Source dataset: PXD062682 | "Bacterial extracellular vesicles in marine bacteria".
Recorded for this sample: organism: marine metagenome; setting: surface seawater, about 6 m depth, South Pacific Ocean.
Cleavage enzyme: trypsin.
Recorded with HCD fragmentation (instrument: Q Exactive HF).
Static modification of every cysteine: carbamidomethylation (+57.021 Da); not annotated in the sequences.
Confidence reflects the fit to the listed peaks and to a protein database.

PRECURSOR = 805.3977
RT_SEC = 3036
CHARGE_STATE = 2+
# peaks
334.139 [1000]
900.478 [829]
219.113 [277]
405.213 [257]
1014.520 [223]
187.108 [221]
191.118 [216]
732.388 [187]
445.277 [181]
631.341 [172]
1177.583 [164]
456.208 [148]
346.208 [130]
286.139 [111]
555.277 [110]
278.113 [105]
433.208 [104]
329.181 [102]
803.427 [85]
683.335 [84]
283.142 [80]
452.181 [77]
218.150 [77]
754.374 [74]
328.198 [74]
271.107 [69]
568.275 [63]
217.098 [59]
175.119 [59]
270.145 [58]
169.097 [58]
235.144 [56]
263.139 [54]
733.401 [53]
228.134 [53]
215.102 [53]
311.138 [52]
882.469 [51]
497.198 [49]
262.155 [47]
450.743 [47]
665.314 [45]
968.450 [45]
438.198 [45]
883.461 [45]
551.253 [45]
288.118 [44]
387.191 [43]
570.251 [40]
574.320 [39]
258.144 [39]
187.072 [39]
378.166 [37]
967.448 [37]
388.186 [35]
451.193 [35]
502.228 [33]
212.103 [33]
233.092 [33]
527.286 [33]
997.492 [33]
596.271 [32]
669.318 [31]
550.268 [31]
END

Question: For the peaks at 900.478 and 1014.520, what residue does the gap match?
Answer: Difference 114.042, in line with asparagine (N) (residue mass 114.043).

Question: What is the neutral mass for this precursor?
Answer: 1608.781 Da, found by subtracting 1.00728 from the m/z and multiplying the difference by 2.

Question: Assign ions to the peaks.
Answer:
- 218.150: y2 +AK
- 346.208: y3 +Q
- 445.277: y4 +V
- 574.320: y5 +E
- 631.341: y6 +G
- 732.388: y7 +T
- 803.427: y8 +A
- 900.478: y9 +P
- 450.743: y9^2+
- 1014.520: y10 +N
- 1177.583: y11 +Y
- 219.113: b2 +FA
- 334.139: b3 +D
- 433.208: b4 +V
- 596.271: b5 +Y
- 328.198: y3-H2O
- 329.181: y3-NH3
- 882.469: y9-H2O
- 997.492: y10-NH3
- 191.118: a2
- 405.213: a4
- 568.275: a5
- 169.097: int. PA
- 187.072: int. AD
- 187.108: int. DV-CO
- 212.103: int. NP
- 215.102: int. DV
- 228.134: int. VQ
- 235.144: int. VY-CO
- 263.139: int. VY
- 270.145: int. PAT
- 278.113: int. YN
- 283.142: int. NPA
- 286.139: int. ADV
- 288.118: int. TGE
- 378.166: int. DVY
- 456.208: int. PATGE
- 555.277: int. PATGEV

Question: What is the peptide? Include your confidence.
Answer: FADVYNPATGEVQAK, confident

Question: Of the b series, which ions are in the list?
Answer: b2, b3, b4 and b5.

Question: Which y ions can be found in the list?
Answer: y2, y3, y4, y5, y6, y7, y8, y9, y10 and y11.

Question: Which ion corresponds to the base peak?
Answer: m/z 334.139 is due to b3, that is, the first 3 residues (FAD), charge 1+.

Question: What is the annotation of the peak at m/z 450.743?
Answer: m/z 450.743 is assigned as y9^2+, that is, the last 9 residues (PATGEVQAK), charge 2+.